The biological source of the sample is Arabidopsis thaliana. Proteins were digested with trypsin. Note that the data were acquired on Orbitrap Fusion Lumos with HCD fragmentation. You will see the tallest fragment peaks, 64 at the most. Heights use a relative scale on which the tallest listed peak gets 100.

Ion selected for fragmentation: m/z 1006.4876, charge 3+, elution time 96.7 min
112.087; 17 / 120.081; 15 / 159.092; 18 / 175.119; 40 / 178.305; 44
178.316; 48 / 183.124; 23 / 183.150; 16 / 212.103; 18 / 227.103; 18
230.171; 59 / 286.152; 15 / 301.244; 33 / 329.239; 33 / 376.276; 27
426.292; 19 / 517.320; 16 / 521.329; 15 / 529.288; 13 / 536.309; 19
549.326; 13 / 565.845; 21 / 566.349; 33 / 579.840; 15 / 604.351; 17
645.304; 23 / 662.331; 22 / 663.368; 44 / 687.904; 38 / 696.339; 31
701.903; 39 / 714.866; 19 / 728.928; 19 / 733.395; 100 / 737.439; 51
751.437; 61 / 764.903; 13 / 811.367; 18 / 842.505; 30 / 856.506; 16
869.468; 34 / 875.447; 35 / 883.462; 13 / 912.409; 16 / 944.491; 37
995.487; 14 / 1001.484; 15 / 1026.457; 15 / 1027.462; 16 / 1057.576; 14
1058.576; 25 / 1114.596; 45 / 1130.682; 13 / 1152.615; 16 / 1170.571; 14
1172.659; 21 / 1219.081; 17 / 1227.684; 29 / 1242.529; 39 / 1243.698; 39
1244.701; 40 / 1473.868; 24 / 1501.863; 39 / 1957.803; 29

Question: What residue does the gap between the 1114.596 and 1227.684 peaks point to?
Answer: Here the gap is 113.088, a match for leucine or isoleucine (L/I) with its residue mass of 113.084.

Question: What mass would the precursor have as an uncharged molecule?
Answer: A neutral mass of 3016.441 Da follows from (m/z − 1.00728) × 3.

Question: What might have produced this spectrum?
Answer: [TMT6plex]-SSLSEPNLGIFNTWSENTDC[Carbamidomethyl]C[Carbamidomethyl]K[TMT6plex]
Conf.: 99%

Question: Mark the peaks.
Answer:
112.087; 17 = unassigned / 120.081; 15 = imm F / 159.092; 18 = imm W / 175.119; 40 = unassigned / 178.305; 44 = unassigned
178.316; 48 = unassigned / 183.124; 23 = unassigned / 183.150; 16 = unassigned / 212.103; 18 = unassigned / 227.103; 18 = unassigned
230.171; 59 = cleaved tag / 286.152; 15 = unassigned / 301.244; 33 = unassigned / 329.239; 33 = unassigned / 376.276; 27 = y1
426.292; 19 = unassigned / 517.320; 16 = b3 / 521.329; 15 = unassigned / 529.288; 13 = unassigned / 536.309; 19 = y2
549.326; 13 = unassigned / 565.845; 21 = unassigned / 566.349; 33 = unassigned / 579.840; 15 = unassigned / 604.351; 17 = b4
645.304; 23 = unassigned / 662.331; 22 = unassigned / 663.368; 44 = unassigned / 687.904; 38 = unassigned / 696.339; 31 = y3
701.903; 39 = unassigned / 714.866; 19 = unassigned / 728.928; 19 = unassigned / 733.395; 100 = b5 / 737.439; 51 = unassigned
751.437; 61 = unassigned / 764.903; 13 = unassigned / 811.367; 18 = y4 / 842.505; 30 = unassigned / 856.506; 16 = unassigned
869.468; 34 = unassigned / 875.447; 35 = unassigned / 883.462; 13 = unassigned / 912.409; 16 = y5 / 944.491; 37 = b7
995.487; 14 = unassigned / 1001.484; 15 = unassigned / 1026.457; 15 = y6 / 1027.462; 16 = y6 iso1 / 1057.576; 14 = b8
1058.576; 25 = unassigned / 1114.596; 45 = b9 / 1130.682; 13 = unassigned / 1152.615; 16 = unassigned / 1170.571; 14 = unassigned
1172.659; 21 = unassigned / 1219.081; 17 = unassigned / 1227.684; 29 = b10 / 1242.529; 39 = y8 / 1243.698; 39 = unassigned
1244.701; 40 = unassigned / 1473.868; 24 = unassigned / 1501.863; 39 = unassigned / 1957.803; 29 = unassigned

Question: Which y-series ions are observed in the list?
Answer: y1, y2, y3, y4, y5, y6 and y8.

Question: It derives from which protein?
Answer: DNA damage-repair/toleration protein DRT100 (DRT100, Q00874), residues 40 to 61; it is shared, with other genes numbering 1.